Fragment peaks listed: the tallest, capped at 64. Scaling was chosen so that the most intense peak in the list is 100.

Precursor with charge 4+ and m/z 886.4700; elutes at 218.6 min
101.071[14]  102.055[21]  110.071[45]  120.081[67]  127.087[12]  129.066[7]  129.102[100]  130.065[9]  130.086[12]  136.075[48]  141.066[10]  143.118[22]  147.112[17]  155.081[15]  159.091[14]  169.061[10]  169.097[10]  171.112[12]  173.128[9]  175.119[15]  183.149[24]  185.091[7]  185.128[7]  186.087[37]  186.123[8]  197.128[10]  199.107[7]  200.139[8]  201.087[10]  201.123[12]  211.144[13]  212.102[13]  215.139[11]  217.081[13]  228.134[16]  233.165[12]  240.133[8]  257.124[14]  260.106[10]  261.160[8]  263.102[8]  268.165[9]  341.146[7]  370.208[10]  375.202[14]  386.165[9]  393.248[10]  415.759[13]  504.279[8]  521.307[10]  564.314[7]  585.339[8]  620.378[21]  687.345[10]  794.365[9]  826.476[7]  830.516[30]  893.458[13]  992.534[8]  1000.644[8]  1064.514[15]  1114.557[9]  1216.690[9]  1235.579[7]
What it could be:
1. ANAEYMSPSGKVPFIHVGNQVVSELGPIVQFVK selected as M+1: 0.90
Chemical formula: C162H253N41O46S
Theoretical neutral mass: 3540.8439 Da
Matched intensity: 75%
Bond coverage: 11 of 32
Taxon: Homo sapiens
Stretches of unproven order: A1-N2, Y5-V12, P13-Q20, S23-G26, P27-I28, F31-V32
Peak identities:
  101.071 Q immonium
  102.055 E immonium
  110.071 H immonium
  120.081 F immonium
  127.087 internal GP-CO
  129.102 y1-H2O
  130.086 y1-NH3
  136.075 Y immonium
  143.118 internal LG-CO
  147.112 y1
  155.081 internal GP
  169.061 b2-NH3
  171.112 internal LG
  183.149 internal PI-CO
  185.091 internal SP
  186.087 b2
  186.123 internal GK
  197.128 y3^2
  200.139 internal QV-CO
  201.087 internal AE
  211.144 internal PI
  217.081 internal SE
  228.134 internal QV
  257.124 b3
  261.160 y4^2
  268.165 internal LGP
  370.208 internal PSGK
  375.202 internal VQF
  386.165 b4
  393.248 y3
  415.759 y7^2
  504.279 y4-NH3
  521.307 y4
  585.339 internal PIVQF
  620.378 y5
  830.516 y7
  1064.514 b20^2
  1216.690 y11
  1235.579 b12

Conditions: Sampled organism(s): Homo sapiens. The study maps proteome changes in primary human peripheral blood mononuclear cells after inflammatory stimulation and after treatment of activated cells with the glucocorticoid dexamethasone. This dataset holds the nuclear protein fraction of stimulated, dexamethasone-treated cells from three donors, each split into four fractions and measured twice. Conditions of this sample: material: peripheral blood mononuclear cells; treatment: inflammatory stimulation plus dexamethasone; extract: nuclear proteins; method: Q Exactive LC-MS/MS. Proteins were digested with trypsin. The technique used to fragment the peptides was HCD.